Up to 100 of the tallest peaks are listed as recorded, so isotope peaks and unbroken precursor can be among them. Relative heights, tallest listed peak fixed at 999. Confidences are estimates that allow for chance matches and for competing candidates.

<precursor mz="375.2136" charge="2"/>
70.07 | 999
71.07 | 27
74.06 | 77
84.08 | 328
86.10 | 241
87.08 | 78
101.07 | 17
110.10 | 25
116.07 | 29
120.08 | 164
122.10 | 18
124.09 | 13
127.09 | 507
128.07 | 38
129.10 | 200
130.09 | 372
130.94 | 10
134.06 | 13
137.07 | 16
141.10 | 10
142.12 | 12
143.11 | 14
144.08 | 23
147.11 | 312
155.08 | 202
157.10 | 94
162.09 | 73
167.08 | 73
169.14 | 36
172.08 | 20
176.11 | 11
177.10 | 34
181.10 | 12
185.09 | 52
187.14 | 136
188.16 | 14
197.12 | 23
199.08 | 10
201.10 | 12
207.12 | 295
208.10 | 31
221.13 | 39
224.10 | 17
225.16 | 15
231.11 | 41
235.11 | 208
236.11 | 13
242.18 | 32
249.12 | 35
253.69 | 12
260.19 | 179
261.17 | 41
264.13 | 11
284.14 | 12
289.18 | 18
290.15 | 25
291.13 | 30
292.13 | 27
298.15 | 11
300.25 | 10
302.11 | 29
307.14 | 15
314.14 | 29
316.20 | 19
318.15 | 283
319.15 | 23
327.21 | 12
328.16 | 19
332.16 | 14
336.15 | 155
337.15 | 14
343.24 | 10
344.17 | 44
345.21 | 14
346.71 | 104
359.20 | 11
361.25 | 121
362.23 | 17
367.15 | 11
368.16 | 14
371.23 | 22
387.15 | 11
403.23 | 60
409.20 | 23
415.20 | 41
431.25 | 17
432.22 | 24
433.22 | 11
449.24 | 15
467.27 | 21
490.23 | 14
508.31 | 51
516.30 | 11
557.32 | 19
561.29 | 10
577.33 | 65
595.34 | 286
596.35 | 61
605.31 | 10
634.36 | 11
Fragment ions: immonium P = 70.07, a2+ = 127.09, y1-NH3+ = 130.09, immonium K-NH3 = 84.08, y1+ = 147.11, int(SF-CO) = 207.12, y5+ = 595.34, int(SFT-H2O) = 318.15, immonium L/I = 86.10, int(SF) = 235.11, b2+ = 155.08, y1-H2O+ = 129.10, y2+ = 260.19, immonium F = 120.08, int(SFT) = 336.15, y3+ = 361.25, int(PS-CO) = 157.10, immonium T = 74.06, int(PS-H2O) = 167.08, y5-H2O+ = 577.33, y5+ M+1 = 596.35, int(PS) = 185.09, y4+ = 508.31, int(FT-H2O) = 231.11, int(FT) = 249.12, y2-H2O+ = 242.18, immonium P M+1 = 71.07, int(SFT-H2O) M+1 = 319.15, b3-H2O+ = 224.10, b2-H2O+ = 137.07, int(SFTI) = 449.24, b5+ = 490.23, int(PSF) = 332.16, int(SF) M+1 = 236.11, y3-H2O+ = 343.24
Rank 1: GPSFTIK
Confidence: secure, 99%
Modifications: none | Calculated monoisotopic mass: 748.4119 Da | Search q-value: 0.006 | From protein: Outer dense fiber protein 3-B (LOC725444, A0A7M7MW81) | Position in protein: 116-122 | Species: Apis mellifera | Neutral mass: 748.413 Da

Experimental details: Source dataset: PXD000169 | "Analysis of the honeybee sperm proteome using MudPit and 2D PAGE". The biological material was derived from Apis mellifera. Semen from mature males pooled, sperm pelleted by repeated centrifugation in Hayes solution; trypsin digestion; MudPIT: strong cation exchange then C18 reverse-phase HPLC on Agilent QTOF; 2D PAGE spots on C18 with Agilent ion trap. The digesting enzyme was trypsin.